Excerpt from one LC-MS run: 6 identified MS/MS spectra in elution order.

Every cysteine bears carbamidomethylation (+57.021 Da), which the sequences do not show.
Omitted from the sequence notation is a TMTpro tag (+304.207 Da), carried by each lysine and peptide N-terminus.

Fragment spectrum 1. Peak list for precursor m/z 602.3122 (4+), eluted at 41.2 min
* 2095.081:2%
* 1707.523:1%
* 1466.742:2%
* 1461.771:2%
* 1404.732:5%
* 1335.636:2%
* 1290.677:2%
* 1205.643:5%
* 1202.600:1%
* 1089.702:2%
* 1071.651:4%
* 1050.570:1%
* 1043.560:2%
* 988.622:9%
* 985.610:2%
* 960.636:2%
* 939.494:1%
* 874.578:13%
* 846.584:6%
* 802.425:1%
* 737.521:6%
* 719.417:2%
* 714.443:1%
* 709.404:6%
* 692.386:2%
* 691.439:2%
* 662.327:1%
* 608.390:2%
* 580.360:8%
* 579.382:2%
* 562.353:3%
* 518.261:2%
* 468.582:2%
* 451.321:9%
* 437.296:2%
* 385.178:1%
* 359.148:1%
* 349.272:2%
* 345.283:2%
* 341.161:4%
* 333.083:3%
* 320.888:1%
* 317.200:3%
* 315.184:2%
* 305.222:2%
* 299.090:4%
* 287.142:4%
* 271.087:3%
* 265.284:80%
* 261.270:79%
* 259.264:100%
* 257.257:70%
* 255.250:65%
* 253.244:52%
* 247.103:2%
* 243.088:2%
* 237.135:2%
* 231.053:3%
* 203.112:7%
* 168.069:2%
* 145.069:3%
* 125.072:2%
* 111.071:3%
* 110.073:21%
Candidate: KHNM[Oxidation]CGDTEEEK
Confidence in the match: good, 90%
Explained intensity: 14%
Measured neutral mass: 2405.220 Da
Order not shown by the fragments: M4-D7, T8-E9
Peak assignments:
* 451.321 = y1
* 580.360 = y2
* 709.404 = y3
* 939.494 = y5
* 737.521 = b1
* 874.578 = b2
* 988.622 = b3
* 562.353 = y2-H2O
* 692.386 = y3-NH3
* 1071.651 = b4-CH4SO
* 846.584 = a2
* 960.636 = a3
* 110.073 = Imm-H

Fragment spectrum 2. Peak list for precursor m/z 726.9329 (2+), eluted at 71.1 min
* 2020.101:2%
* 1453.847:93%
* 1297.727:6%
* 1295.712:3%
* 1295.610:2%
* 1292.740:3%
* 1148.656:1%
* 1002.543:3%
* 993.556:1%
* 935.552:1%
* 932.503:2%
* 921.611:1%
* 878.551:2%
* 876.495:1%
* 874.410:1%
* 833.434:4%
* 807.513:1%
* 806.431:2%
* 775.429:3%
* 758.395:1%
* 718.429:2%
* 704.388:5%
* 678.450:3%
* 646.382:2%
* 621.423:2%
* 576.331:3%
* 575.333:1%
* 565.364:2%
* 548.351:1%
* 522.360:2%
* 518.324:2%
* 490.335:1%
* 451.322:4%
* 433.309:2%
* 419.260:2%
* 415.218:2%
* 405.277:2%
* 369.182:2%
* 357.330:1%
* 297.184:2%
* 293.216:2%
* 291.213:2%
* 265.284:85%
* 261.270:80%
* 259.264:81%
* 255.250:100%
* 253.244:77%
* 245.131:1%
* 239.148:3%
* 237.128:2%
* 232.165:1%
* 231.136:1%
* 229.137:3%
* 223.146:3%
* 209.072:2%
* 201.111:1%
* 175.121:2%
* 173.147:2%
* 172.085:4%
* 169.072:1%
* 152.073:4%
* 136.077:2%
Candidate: NVQELNK
Confidence in the match: good, 90%
Explained intensity: 4%
Measured neutral mass: 1451.851 Da
Order not shown by the fragments: none
Peak assignments:
* 451.322 = y1
* 565.364 = y2
* 678.450 = y3
* 935.552 = y5
* 419.260 = b1
* 518.324 = b2
* 646.382 = b3
* 775.429 = b4
* 433.309 = y1-H2O
* 758.395 = b4-NH3
* 490.335 = a2
* 718.429 = prec-NH3++

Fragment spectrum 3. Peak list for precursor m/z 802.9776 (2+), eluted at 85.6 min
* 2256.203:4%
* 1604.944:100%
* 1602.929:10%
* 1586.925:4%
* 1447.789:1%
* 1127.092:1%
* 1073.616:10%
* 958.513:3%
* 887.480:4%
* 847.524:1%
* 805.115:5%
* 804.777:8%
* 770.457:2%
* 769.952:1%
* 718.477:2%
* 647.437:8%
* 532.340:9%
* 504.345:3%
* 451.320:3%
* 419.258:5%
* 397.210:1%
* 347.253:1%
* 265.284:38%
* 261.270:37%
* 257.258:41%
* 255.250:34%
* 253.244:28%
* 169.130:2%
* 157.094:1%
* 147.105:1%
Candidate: NIPEEAPVK
Confidence in the match: good, 90%
Explained intensity: 40%
Source protein: NAD(P) transhydrogenase, mitochondrial (LOC100766566, A0A8C2MVI4)
Position in protein: 443-451
Measured neutral mass: 1603.941 Da
Order not shown by the fragments: P3-E4, P7-V8
Peak assignments:
* 451.320 = y1
* 647.437 = y3
* 718.477 = y4
* 847.524 = y5
* 1073.616 = y7
* 419.258 = b1
* 532.340 = b2
* 887.480 = b5
* 958.513 = b6
* 504.345 = a2
* 1604.944 = prec

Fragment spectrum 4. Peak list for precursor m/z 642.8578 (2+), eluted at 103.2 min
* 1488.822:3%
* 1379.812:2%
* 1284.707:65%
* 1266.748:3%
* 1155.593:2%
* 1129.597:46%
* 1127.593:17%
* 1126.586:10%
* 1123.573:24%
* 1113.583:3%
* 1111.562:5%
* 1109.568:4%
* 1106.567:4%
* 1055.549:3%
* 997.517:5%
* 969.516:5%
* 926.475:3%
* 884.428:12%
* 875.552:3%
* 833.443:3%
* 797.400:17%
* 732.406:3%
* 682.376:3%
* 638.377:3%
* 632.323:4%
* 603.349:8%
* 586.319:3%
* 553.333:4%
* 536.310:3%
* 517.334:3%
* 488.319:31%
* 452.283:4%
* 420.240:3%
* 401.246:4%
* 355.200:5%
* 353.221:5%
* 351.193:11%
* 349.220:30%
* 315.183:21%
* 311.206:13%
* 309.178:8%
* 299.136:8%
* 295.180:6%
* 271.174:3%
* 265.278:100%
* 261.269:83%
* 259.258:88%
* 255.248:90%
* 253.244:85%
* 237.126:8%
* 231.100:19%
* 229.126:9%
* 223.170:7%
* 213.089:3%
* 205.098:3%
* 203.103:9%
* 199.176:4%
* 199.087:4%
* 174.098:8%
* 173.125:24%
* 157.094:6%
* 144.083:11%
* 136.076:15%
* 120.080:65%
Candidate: FTEDSLLR
Confidence in the match: good, 90%
Explained intensity: 21%
Measured neutral mass: 1283.701 Da
Order not shown by the fragments: L7-R8
Peak assignments:
* 488.319 = y4
* 603.349 = y5
* 833.443 = y7
* 452.283 = b1
* 553.333 = b2
* 682.376 = b3
* 797.400 = b4
* 884.428 = b5
* 997.517 = b6
* 271.174 = y2-NH3
* 586.319 = y5-NH3
* 969.516 = a6
* 1284.707 = prec
* 120.080 = Imm-F

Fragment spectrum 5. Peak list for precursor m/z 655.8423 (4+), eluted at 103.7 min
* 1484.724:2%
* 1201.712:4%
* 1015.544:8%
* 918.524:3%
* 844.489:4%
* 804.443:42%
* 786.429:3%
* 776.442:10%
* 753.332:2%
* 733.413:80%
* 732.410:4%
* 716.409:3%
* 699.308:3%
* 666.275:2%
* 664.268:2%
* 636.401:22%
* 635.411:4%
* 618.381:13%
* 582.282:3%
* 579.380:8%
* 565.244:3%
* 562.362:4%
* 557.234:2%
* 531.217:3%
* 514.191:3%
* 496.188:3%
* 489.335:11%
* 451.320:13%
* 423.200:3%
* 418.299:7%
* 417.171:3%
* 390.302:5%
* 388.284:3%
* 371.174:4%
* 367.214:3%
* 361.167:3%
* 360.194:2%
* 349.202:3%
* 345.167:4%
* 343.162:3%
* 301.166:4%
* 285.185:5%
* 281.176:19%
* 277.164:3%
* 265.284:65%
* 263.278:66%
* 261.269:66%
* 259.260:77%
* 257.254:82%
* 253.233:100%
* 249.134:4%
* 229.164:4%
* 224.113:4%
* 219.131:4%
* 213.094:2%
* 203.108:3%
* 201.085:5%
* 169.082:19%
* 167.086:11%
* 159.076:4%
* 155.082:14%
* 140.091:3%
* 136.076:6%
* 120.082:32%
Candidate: LAEDAPNFDGPAAEGQPGQK
Confidence in the match: firm, 99%
Explained intensity: 28%
Measured neutral mass: 2619.340 Da
Order not shown by the fragments: P6-N7, F8-E14, G15-P17
Peak assignments:
* 451.320 = y1
* 579.380 = y2
* 636.401 = y3
* 918.524 = y6
* 418.299 = b1
* 489.335 = b2
* 618.381 = b3
* 733.413 = b4
* 804.443 = b5
* 1015.544 = b7
* 844.489 = y5-NH3
* 786.429 = b5-H2O
* 1484.724 = b12-H2O
* 390.302 = a1
* 531.217 = int(PNFDG)
* 120.082 = Imm-F

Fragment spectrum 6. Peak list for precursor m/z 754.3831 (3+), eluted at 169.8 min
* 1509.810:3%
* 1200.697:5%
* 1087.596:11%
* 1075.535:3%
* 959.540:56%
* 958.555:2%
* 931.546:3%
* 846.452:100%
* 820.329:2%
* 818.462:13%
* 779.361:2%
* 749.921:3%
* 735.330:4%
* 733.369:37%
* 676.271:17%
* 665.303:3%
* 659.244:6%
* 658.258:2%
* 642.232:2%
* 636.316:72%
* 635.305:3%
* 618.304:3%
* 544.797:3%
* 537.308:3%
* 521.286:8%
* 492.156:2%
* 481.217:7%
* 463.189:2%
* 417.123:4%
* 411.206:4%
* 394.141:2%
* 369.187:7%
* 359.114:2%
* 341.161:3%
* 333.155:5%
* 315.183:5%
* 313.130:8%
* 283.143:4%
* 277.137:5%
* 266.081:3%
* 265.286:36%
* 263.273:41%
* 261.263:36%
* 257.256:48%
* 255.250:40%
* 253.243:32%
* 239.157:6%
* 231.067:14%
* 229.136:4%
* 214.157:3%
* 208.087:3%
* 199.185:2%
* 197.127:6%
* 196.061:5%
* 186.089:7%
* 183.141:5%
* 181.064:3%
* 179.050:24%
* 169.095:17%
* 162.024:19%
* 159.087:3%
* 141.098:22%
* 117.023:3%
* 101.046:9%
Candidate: TDDPLLQLLQGSPANQSC
Confidence in the match: firm, 99%
Explained intensity: 46%
Source protein: m7GpppX diphosphatase (Dcps, G3HFJ1)
Position in protein: 322-339
Measured neutral mass: 2260.127 Da
Order not shown by the fragments: T1-D2, L9-Q10, G11-S12, P13-N15
Peak assignments:
* 179.050 = y1
* 266.081 = y2
* 394.141 = y3
* 676.271 = y6
* 820.329 = y8
* 521.286 = b2
* 636.316 = b3
* 733.369 = b4
* 846.452 = b5
* 959.540 = b6
* 1087.596 = b7
* 1200.697 = b8
* 658.258 = y6-H2O
* 659.244 = y6-NH3
* 618.304 = b3-H2O
* 818.462 = a5
* 931.546 = a6
* 186.089 = int(QG)
* 283.143 = int(PAN)

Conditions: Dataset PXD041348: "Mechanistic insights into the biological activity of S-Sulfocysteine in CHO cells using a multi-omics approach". The sample comes from Cricetulus griseus. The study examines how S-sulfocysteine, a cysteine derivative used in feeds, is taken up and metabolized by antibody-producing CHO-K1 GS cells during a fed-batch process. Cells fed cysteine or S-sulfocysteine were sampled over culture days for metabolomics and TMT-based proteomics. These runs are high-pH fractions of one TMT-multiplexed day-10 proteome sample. The sample: run type: fraction series; strain: CHO-K1 GS; material: cells; extract: tryptic peptides, high pH reversed-phase fraction; fraction: fraction 2. Digestion: trypsin. Note that the instrument was timsTOF Pro.